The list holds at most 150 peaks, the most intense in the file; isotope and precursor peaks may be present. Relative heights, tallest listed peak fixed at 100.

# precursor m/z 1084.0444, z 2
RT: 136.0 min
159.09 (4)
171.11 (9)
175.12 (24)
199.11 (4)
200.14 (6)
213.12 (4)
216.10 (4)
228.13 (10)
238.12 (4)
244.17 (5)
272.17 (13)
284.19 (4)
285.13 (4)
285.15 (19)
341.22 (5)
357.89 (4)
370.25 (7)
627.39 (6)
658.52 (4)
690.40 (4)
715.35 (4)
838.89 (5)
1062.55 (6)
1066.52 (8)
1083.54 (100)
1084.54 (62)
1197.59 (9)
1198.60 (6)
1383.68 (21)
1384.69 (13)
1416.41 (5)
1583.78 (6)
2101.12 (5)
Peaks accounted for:
175.12 y1
1062.55 y9
1383.68 y12
1583.78 y14
171.11 b2
285.15 b3
200.14 NI-CO internal
228.13 NI internal
159.09 Imm-W
1384.69 y12 isotope
Candidate: VANIWAEPSHNEETLSTLR (90%)
Modified residues: none | Molecular formula: C94H147N27O32 | Calculated monoisotopic mass: 2166.0705 Da | Mass error: +1.7 ppm | Matched intensity: 30% | Termini: one end was not made by the enzyme

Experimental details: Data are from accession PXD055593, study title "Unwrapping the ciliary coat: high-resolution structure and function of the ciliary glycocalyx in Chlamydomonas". Source species: Chlamydomonas reinhardtii. The study characterises the ciliary glycocalyx of Chlamydomonas reinhardtii, whose main component is the mucin-like glycoprotein FMG1B, using cryo-EM, cryo-ET and proteomics, and compares wild type with fmg1b and fmg1a-fmg1b mutants. The runs deposited here are in-source CID LC-MS/MS analyses of isolated cilia from the wild-type strain, used to identify N-glycosites of FMG1B. Experimental condition: strain: M32; genotype: wild type; material: isolated cilia. Proteolysis: trypsin. Instrument and fragmentation method: Q Exactive HF, HCD.